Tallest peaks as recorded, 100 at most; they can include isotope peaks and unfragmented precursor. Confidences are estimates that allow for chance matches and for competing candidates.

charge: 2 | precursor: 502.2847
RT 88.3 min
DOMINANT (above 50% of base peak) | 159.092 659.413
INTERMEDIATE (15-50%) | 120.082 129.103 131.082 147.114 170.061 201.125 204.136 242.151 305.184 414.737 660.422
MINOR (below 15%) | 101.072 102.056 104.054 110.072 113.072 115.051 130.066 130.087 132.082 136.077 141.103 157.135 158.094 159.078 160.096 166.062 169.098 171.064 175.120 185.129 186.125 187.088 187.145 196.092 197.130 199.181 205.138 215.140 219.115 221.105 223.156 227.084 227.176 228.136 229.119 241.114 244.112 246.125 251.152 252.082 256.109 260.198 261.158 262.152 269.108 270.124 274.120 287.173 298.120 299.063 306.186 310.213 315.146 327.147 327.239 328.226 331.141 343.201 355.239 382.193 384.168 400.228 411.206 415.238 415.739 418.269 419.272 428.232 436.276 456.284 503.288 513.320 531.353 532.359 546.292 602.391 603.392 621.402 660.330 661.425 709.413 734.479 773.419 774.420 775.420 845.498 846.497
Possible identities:
1. ASWGALITGK | 99%
Modified residues: none | Calculated mass: 1002.5498 Da | Precursor mass error: +5.0 ppm | Explained intensity: 66% | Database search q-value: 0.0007 | Measured neutral mass: 1002.555 Da | Order not fixed by the main ion series: A1-S2
Fragment assignments:
129.103 y1-18
130.087 y1-17
131.082 a2
147.114 y1
157.135 internal AL-28
159.078 b2
159.092 Imm-W
160.096 Imm-W iso1
185.129 internal AL
186.125 y2-18
187.145 internal IT-28
197.130 internal IT-18
199.181 internal LI-28
204.136 y2
205.138 y2 iso1
215.140 internal IT
227.176 internal LI
242.151 internal GAL
244.112 internal WG
246.125 internal SW-28
256.109 internal SW-18
274.120 internal SW
287.173 y3-18
305.184 y3
306.186 y3 iso1
310.213 internal LIT-18
315.146 internal WGA
327.147 b3-18
328.226 internal LIT
331.141 internal SWG
384.168 b4-18
414.737 y8-17^2
415.238 y8-17^2 iso1
415.739 y8-17^2 iso2
418.269 y4
419.272 y4 iso1
428.232 internal WGAL
531.353 y5
532.359 y5 iso1
602.391 y6
603.392 y6 iso1
659.413 y7
660.422 y7 iso1
661.425 y7 iso2
845.498 y8
846.497 y8 iso1

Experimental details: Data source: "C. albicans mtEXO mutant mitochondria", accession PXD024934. The origin of the sample is Candida albicans. Isolated mitochondria; filter-aided sample preparation with trypsin digestion on 30 kDa spin filters; LC-MS/MS on an LTQ Orbitrap Elite. Recorded for this sample: material: isolated mitochondria; extract: FASP trypsin digest. For digestion, trypsin was used. MS2 spectra: HCD, acquired on LTQ Orbitrap Elite.